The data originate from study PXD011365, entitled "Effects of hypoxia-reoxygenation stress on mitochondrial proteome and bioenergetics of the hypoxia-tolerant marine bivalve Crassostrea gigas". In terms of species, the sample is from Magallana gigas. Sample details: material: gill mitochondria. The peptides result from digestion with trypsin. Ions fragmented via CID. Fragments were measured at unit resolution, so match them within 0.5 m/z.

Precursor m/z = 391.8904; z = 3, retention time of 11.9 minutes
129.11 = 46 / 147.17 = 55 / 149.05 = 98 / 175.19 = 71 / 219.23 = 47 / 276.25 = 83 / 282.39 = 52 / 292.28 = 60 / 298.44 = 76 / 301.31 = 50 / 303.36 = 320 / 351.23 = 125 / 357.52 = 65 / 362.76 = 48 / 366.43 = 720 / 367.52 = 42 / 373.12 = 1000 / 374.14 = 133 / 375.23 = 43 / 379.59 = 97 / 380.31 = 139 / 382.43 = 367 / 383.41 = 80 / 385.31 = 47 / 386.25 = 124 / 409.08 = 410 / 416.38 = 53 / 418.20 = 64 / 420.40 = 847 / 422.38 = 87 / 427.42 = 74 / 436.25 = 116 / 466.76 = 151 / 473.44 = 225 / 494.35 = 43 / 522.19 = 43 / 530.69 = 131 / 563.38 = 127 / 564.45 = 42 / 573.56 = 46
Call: IKTTEQGLGAR 99%
Calculated mass: 1172.6513 Da
Share of listed intensity explained: 19%
Backbone bonds with an ion: 5 of 10
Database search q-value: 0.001
Order not shown by the fragments: I1-K2, T3-E5, G7-L8, G9-A10
Labelled peaks:
- y1, 175.19
- y6++, 301.31
- y3, 303.36
- b6++, 351.23
- parent-H2O+++, 386.25
- b8++, 436.25
- y9++, 466.76
- y5, 473.44
- b5, 573.56